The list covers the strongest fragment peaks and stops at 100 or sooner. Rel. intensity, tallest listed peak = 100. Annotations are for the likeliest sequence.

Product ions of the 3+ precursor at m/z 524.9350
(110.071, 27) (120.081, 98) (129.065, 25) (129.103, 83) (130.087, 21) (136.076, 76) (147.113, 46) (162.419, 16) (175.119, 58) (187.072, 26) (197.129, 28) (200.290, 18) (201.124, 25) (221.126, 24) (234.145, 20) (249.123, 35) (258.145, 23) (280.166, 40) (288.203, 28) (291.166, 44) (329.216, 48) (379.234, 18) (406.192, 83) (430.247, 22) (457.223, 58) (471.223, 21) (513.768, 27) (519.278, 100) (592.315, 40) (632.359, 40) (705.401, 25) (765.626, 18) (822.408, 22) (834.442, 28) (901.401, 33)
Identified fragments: 147.113 -> y1 | 234.145 -> y2 | 291.166 -> y3 | 406.192 -> y4 | 519.278 -> y5 | 632.359 -> y6 | 187.072 -> b2 | 471.223 -> b8^2 | 129.103 -> y1-H2O | 130.087 -> y1-NH3 | 136.076 -> Y immonium
Possible peptides: {"ADKKGDYYIIN(+0.98)GSK": 0.99}
Intensity explained: 42%; Bond coverage: 7 of 13; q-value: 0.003; Protein: Short/branched chain specific acyl-CoA dehydrogenase, mitochondrial (ACADSB, Q5EAD4); Observed mass: 1571.783 Da; Residues whose order the peaks leave open: A1-D2, K3-Y8

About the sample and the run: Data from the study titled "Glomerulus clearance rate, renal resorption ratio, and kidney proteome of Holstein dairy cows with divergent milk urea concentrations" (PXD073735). Sample source (organism): Bos taurus. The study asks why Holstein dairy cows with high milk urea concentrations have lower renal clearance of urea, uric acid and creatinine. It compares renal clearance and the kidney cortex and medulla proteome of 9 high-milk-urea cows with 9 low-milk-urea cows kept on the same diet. Protein cleavage by trypsin. The mass spectrometer used for acquisition was Q Exactive HF.